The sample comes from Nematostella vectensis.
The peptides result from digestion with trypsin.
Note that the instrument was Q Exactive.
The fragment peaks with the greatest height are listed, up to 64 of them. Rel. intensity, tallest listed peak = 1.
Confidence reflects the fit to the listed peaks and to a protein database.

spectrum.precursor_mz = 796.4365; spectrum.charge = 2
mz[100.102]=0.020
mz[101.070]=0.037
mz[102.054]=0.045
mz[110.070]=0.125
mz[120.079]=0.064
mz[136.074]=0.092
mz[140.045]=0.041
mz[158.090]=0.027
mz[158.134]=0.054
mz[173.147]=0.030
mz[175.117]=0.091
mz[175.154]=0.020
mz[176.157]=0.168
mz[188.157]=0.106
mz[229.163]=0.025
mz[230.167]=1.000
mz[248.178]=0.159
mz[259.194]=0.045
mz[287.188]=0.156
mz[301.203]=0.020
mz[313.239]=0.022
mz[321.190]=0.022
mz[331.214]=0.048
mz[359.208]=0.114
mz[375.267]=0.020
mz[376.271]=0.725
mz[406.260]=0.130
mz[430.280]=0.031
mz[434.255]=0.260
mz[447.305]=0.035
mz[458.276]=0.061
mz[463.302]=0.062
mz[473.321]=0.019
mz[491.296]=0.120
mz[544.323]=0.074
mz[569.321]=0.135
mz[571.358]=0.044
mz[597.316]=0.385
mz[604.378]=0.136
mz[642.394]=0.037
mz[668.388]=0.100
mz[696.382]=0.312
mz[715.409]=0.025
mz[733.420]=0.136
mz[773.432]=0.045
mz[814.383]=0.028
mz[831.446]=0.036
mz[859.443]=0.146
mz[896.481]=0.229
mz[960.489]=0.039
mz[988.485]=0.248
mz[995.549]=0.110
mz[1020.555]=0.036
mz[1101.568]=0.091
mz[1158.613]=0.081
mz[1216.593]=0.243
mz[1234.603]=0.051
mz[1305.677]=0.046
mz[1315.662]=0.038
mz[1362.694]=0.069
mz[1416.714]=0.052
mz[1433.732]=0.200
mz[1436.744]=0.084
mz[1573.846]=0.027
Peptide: [+229.1629]-GFYVYELDK[+229.1629] (99%)
Molecular formula: C71[13C]8H116N12[15N]2O20 | Monoisotopic mass: 1590.8699 Da | Mass error: -7.2 ppm | Explained intensity: 71% | Backbone bonds with an ion: 8 of 8 | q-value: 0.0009 | Precursor neutral mass: 1590.858 Da | Order taken from the database: none
Peak assignments: [(102.054, "Imm-E"), (120.079, "Imm-F"), (136.074, "Imm-Y"), (230.167, "tag ion"), (259.194, "a1"), (287.188, "b1"), (376.271, "y1"), (406.260, "a2"), (434.255, "b2"), (491.296, "y2"), (569.321, "a3"), (597.316, "b3"), (604.378, "y3"), (668.388, "a4"), (696.382, "b4"), (715.409, "y4-H2O"), (733.420, "y4"), (831.446, "a5"), (859.443, "b5"), (896.481, "y5"), (960.489, "a6"), (988.485, "b6"), (995.549, "y6"), (1101.568, "b7"), (1158.613, "y7"), (1216.593, "b8"), (1305.677, "y8")]